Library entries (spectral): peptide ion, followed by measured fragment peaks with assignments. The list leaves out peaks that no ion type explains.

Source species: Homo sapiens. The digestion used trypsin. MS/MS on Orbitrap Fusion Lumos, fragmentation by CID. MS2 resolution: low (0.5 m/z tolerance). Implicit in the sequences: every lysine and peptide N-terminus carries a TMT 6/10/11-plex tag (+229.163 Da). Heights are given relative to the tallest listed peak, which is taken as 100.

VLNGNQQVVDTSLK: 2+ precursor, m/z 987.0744
```text
376.12 = 63 [y1];
442.12 = 27 [b2];
489.25 = 13 [y2];
576.19 = 20 [y3];
660.23 = 85 [y4-NH3];
677.28 = 81 [y4];
792.33 = 26 [y5];
891.31 = 27 [y6];
978.87 = 100 [precursor-NH3++];
1082.44 = 20 [b8];
1181.39 = 15 [b9];
1182.42 = 14 [b9 13C];
1296.41 = 30 [b10]
```
Conf.: very strong, 99%

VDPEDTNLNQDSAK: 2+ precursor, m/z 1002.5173
```text
329.07 = 7 [b1];
376.16 = 8 [y1];
444.07 = 100 [b2];
445.06 = 37 [b2 13C];
534.11 = 44 [y3];
535.05 = 17 [y3 13C];
670.06 = 8 [b4];
785.28 = 54 [b5];
891.21 = 14 [y6];
892.27 = 7 [y6 13C];
982.06 = 5 [b7-H2O];
994.15 = 32 [precursor-NH3++];
1219.37 = 33 [y9];
1334.38 = 6 [y10];
1453.63 = 5 [b11-NH3];
1470.47 = 14 [b11];
1543.60 = 10 [y12-NH3];
1560.63 = 41 [y12]
```
Conf.: very strong, 99%

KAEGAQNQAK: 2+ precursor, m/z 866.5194
```text
376.19 = 17 [y1];
447.08 = 12 [y2];
559.21 = 8 [a1];
575.17 = 9 [y3];
587.36 = 36 [b1];
643.24 = 10 [b8++];
658.26 = 14 [b2];
678.70 = 8 [b9++];
689.24 = 9 [y4];
759.44 = 5 [a3];
787.49 = 100 [b3];
788.41 = 16 [b3 13C];
888.31 = 9 [y6];
915.55 = 8 [b5];
945.33 = 44 [y7];
946.51 = 7 [y7 13C];
1043.34 = 12 [b6];
1044.21 = 6 [b6 13C];
1074.18 = 13 [y8];
1145.40 = 30 [y9];
1146.44 = 11 [y9 13C];
1157.36 = 12 [b7];
1285.49 = 13 [b8];
1356.54 = 14 [b9];
1357.59 = 10 [b9 13C]
```
Conf.: very strong, 99%

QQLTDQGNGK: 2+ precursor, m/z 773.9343
```text
330.10 = 5 [a1];
358.06 = 15 [b1];
376.16 = 6 [y1];
433.16 = 9 [y2];
458.09 = 4 [a2];
486.07 = 14 [b2];
571.32 = 5 [a3];
599.21 = 15 [b3];
604.19 = 17 [y4];
700.22 = 10 [b4];
714.27 = 10 [y5-H2O];
715.26 = 33 [y5-NH3];
732.31 = 60 [y5];
733.31 = 11 [y5 13C];
765.26 = 100 [precursor-H2O++];
815.27 = 83 [b5];
816.29 = 19 [b5 13C];
943.47 = 17 [b6];
948.25 = 19 [y7];
949.31 = 6 [y7 13C];
1114.51 = 5 [b8];
1171.32 = 7 [b9];
1189.46 = 15 [y9]
```
Conf.: very strong, 99%

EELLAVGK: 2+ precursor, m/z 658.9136
```text
359.16 = 22 [b1];
376.16 = 24 [y1];
433.12 = 90 [y2];
434.16 = 11 [y2 13C];
460.04 = 11 [a2];
488.07 = 53 [b2];
489.07 = 14 [b2 13C];
532.19 = 61 [y3];
573.07 = 11 [a3];
601.20 = 60 [b3];
602.16 = 15 [b3 13C];
603.25 = 78 [y4];
604.32 = 11 [y4 13C];
650.03 = 100 [precursor-H2O++];
714.27 = 70 [b4];
715.29 = 16 [b4 13C];
716.34 = 53 [y5];
717.33 = 12 [y5 13C];
785.30 = 72 [b5];
786.36 = 20 [b5 13C];
829.46 = 34 [y6];
884.38 = 64 [b6];
885.58 = 23 [b6 13C];
941.36 = 14 [b7]
```
Conf.: very strong, 99%